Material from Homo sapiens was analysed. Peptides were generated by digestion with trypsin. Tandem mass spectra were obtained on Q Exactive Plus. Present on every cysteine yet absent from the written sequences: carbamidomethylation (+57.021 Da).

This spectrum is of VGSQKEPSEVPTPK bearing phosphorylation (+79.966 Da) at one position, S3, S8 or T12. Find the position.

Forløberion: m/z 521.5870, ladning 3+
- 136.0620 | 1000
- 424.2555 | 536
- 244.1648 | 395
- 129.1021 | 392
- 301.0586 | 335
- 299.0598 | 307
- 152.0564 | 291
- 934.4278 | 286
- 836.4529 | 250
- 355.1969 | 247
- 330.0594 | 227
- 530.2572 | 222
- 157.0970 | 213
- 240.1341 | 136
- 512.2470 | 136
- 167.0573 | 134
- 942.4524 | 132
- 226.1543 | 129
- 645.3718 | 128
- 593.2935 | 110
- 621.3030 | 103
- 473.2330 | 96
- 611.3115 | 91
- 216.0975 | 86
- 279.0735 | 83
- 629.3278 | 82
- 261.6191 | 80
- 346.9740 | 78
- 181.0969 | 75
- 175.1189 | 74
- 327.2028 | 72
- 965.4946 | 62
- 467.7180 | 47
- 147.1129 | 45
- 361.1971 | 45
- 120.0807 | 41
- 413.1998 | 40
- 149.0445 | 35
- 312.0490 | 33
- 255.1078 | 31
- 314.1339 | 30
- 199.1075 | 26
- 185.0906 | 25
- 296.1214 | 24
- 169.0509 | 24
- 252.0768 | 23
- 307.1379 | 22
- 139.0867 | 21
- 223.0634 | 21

The site of modification is T12; the peptide is VGSQKEPSEVPT[Phospho]PK. With the modification on T12 there is a fit to y4++ at 261.6191, y5+ at 621.3030 and b9+ at 942.4524; with it on S8 there is not. The fragment evidence, y5+ at 621.3030, y8+ at 934.4278 and b9+ at 942.4524, agrees with T12 but not with S3.

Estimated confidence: 0.99
Peak annotations: 129.1021 a2+ | 139.0867 b2-H2O+ | 147.1129 y1+ | 157.0970 b2+ | 226.1543 y2-H2O+ | 244.1648 y2+ | 261.6191 y4++ | 296.1214 internal EPS-H2O | 314.1339 internal EPS | 327.2028 y3-H3PO4+ | 355.1969 internal KEP | 413.1998 internal PSEV | 424.2555 y4-H3PO4+ | 467.7180 y8++ | 473.2330 internal SQKE | 611.3115 b6-H2O+ | 621.3030 y5+ | 629.3278 b6+ | 836.4529 y8-H3PO4+ | 934.4278 y8+ | 942.4524 b9+ | 965.4946 y9-H3PO4+